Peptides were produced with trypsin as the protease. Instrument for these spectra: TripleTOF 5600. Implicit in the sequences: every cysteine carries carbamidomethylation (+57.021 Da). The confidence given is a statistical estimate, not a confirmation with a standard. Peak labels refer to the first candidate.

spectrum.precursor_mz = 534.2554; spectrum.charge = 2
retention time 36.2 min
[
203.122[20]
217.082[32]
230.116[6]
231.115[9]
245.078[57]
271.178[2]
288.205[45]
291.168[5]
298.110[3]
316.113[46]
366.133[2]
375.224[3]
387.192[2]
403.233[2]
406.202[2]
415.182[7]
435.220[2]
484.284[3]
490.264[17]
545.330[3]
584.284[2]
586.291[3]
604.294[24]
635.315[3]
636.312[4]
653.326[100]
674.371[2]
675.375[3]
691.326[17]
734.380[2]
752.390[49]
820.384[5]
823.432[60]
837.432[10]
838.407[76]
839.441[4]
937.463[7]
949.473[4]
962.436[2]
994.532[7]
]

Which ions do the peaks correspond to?
y2+ +IR: 288.205
y3+ +D: 403.233
y4+ +S: 490.264
y5+ +Y: 653.326
y6+ +V: 752.390
y7+ +A: 823.432
b2+ +DE: 245.078
b3+ +A: 316.113
b4+ +V: 415.182
y2-NH3+: 271.178
y5-H2O+: 635.315
y6-H2O+: 734.380
a2+: 217.082
int YSD: 366.133

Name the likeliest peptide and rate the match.
DEAVYSDIR
P(correct): 99%
Alternatives: none found

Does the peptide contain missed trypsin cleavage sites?
Missed cleavages: none.